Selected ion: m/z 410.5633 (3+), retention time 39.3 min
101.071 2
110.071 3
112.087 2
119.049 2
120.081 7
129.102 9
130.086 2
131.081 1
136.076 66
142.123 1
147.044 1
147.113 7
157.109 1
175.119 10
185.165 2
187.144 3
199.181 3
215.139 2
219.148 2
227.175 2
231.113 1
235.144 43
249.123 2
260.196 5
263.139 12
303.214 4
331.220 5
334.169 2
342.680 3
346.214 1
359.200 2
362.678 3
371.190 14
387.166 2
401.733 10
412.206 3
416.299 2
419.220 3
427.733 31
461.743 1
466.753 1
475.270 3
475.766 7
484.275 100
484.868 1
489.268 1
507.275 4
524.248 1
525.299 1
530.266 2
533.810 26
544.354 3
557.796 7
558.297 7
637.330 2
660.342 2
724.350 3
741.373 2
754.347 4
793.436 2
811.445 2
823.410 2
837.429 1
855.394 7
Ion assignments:
y1 +R	175.119
y2 +R	331.220
y5²⁺ +HSE	342.680
y6 +G	741.373
y6²⁺	371.190
y7²⁺ +L	427.733
y8²⁺ +I	484.275
y9²⁺ +V	533.810
b2 +YV	263.139
y1-H2O	157.109
y4-NH3	530.266
y5-NH3²⁺	334.169
y6-NH3	724.350
y6-NH3²⁺	362.678
y7-NH3	837.429
y7-NH3²⁺	419.220
y8-H2O²⁺	475.270
y8-NH3²⁺	475.766
y9-NH3²⁺	525.299
a2	235.144
IL-CO internal	199.181
IL internal	227.175
imm H	110.071
imm R-NH3	112.087
imm Y	136.076
Interpretation: YVILGHSERR [confident, 99%]
Precursor mass error: +0.3 ppm
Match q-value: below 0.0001

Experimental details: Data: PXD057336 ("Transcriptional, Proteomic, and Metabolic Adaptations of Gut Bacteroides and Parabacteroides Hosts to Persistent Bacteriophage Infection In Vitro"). Proteins were subjected to digestion with trypsin. Data were collected with HCD fragmentation on Orbitrap Exploris 480.